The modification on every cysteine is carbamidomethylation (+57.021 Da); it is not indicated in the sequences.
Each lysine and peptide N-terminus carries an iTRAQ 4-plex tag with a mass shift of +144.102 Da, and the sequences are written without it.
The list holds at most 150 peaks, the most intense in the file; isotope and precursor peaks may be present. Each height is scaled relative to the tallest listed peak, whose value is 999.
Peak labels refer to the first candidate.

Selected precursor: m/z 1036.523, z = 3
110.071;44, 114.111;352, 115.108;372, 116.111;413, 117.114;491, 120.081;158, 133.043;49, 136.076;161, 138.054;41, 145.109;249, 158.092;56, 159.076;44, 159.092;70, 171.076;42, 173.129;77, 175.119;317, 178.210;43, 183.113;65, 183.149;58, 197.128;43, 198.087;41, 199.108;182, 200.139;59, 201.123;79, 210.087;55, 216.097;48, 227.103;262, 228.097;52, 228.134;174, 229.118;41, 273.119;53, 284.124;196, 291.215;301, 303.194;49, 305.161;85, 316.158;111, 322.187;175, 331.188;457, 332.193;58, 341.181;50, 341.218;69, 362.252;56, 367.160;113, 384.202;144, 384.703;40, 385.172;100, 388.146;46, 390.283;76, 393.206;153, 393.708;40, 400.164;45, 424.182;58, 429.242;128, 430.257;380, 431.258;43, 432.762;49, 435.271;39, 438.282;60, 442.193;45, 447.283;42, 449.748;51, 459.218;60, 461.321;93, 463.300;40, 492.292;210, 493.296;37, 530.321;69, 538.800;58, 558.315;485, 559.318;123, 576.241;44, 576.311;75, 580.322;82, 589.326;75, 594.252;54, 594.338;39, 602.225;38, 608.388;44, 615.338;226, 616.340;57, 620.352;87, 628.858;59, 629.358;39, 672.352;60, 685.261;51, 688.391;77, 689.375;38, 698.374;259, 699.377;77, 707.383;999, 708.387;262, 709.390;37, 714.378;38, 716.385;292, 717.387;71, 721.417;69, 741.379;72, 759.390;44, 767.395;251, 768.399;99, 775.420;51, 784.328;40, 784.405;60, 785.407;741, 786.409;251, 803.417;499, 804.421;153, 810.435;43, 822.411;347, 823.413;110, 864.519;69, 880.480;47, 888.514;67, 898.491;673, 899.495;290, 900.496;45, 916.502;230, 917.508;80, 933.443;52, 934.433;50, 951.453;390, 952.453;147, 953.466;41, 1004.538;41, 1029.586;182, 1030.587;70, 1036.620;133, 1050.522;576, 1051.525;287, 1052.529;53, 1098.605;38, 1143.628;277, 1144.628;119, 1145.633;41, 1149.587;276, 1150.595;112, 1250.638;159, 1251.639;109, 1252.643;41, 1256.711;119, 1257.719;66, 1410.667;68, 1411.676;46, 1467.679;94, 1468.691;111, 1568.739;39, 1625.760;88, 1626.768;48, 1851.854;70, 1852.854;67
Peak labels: 114.111 tag reporter; 115.108 tag reporter; 116.111 tag reporter; 117.114 tag reporter; 120.081 imm F; 133.043 imm C(cam); 145.109 cleaved tag; 158.092 y1-NH3; 159.076 internal-GT; 159.092 imm W; 173.129 internal-SI-CO; 175.119 y1; 183.113 internal-SI-H2O; 198.087 internal-SQ-H2O; 199.108 internal-PE-CO; 200.139 internal-VQ-CO; 201.123 internal-SI; 216.097 internal-SQ; 227.103 internal-PE; 228.134 internal-VQ; 229.118 internal-VE; 273.119 internal-SQG; 284.124 internal-PEG; 303.194 a1; 305.161 y2-NH3; 322.187 y2; 331.188 b1; 332.193 b1 13C; 341.218 internal-ILN; 385.172 internal-PEGT; 388.146 internal-DSQG; 430.257 b2; 431.258 b2 13C; 435.271 y3; 442.193 internal-PEGTG; 492.292 y4; 493.296 y4 13C; 530.321 a3; 558.315 b3; 559.318 b3 13C; 602.225 internal-PEGTGC; 615.338 b4; 616.340 b4 13C; 620.352 y5; 688.391 a5; 689.375 y6-H2O; 698.374 b5-H2O; 699.377 b5-H2O 13C; 707.383 y6; 708.387 y6 13C; 709.390 y6 13C2; 716.385 b5; 717.387 b5 13C; 775.420 a6; 785.407 b6-H2O; 786.409 b6-H2O 13C; 803.417 b6; 804.421 b6 13C; 822.411 y7; 823.413 y7 13C; 898.491 b7-H2O; 899.495 b7-H2O 13C; 900.496 b7-H2O 13C2; 916.502 b7; 917.508 b7 13C; 933.443 y8-H2O; 934.433 y8-NH3; 951.453 y8; 952.453 y8 13C; 1029.586 b8; 1030.587 b8 13C; 1050.522 y9; 1051.525 y9 13C; 1052.529 y9 13C2; 1143.628 b9; 1144.628 b9 13C; 1145.633 b9 13C2; 1149.587 y10; 1150.595 y10 13C; 1250.638 y11; 1251.639 y11 13C; 1252.643 y11 13C2; 1256.711 b10; 1257.719 b10 13C; 1410.667 y12; 1411.676 y12 13C; 1467.679 y13; 1468.691 y13 13C; 1568.739 y14; 1625.760 y15; 1626.768 y15 13C; 1851.854 y17; 1852.854 y17 13C
Candidate peptides:
1) WVQGTSILNLPEGTGCTVVEDSQGLFR 99%
Mods: only the fixed ones
Matched intensity: 80%
Protein: Polyunsaturated fatty acid lipoxygenase ALOX15 (Alox15, P39654)
Residues: 100-126
Protein's organism: Mus musculus
Residues whose order the peaks leave open: P11-E12

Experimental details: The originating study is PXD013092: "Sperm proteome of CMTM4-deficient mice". The biological material was derived from Mus musculus. Recorded for this sample: material: sperm; itraq mix: Cmtm4 knockout and wild type. Enzyme used for proteolysis: trypsin. Data acquired on Q Exactive.